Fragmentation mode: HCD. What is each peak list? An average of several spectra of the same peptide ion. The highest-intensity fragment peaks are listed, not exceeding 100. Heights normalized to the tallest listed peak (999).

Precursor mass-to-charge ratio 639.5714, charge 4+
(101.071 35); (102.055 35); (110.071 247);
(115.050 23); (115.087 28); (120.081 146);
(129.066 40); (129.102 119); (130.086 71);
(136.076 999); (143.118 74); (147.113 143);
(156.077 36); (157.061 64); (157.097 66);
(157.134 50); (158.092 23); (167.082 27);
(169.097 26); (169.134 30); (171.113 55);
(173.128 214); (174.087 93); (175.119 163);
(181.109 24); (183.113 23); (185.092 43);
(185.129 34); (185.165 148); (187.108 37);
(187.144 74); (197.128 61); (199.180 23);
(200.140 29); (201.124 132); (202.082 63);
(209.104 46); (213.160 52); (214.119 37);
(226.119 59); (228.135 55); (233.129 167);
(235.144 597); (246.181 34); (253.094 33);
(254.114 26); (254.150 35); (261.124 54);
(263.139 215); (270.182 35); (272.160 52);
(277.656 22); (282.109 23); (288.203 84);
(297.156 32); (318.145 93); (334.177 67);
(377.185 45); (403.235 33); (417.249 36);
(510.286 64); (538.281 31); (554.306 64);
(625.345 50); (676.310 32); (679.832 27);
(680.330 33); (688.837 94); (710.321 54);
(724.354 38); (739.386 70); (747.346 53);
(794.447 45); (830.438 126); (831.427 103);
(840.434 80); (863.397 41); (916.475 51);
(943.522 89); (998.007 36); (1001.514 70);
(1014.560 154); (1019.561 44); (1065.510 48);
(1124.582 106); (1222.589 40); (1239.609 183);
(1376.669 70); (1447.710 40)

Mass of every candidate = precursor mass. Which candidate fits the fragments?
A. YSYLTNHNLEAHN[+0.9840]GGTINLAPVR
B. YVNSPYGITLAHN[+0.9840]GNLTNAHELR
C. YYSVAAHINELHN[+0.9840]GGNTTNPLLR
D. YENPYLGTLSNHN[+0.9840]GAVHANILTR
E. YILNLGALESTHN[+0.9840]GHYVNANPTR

YVNSPYGITLAHN[+0.9840]GNLTNAHELR, listed as B. The counts of b and y ions that match are 2 for A, 18 for B, 2 for C, 1 for D and 2 for E.

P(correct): 0.98
Annotated peaks: 136.076 = imm. Y, 235.144 = a2, 110.071 = imm. H, 263.139 = b2, 1239.609 = y11, 233.129 = int(PY-CO), 175.119 = y1, 1124.582 = y10, 831.427 = y15++, 688.837 = y12++, 318.145 = int(PYG), 174.087 = int(NS-CO), 288.203 = y2, 840.434 = y7, 143.118 = int(GI-CO), 739.386 = y6, 1376.669 = y12, 334.177 = int(YGI), 157.097 = int(SP-CO), 554.306 = y4, 202.082 = int(NS), 171.113 = int(GI), 228.135 = int(NL), 261.124 = int(PY), 272.160 = int(GIT), 916.475 = y17++, 157.134 = int(LA-CO), 625.345 = y5, 209.104 = int(AH), 377.185 = b3, 185.092 = int(SP), 1447.710 = y13, 1222.589 = y11-NH3, 214.119 = int(VN), 998.007 = y18++, 417.249 = y3, 254.150 = int(GIT-H2O), 102.055 = imm. E, 185.129 = int(LA), 253.094 = int(HN[+0.9840]), 680.330 = y12-NH3++, 200.140 = int(NL-CO), 679.832 = y12-H2O++, 167.082 = int(SP-H2O), 181.109 = int(AH-CO), 158.092 = y1-NH3, 277.656 = y4++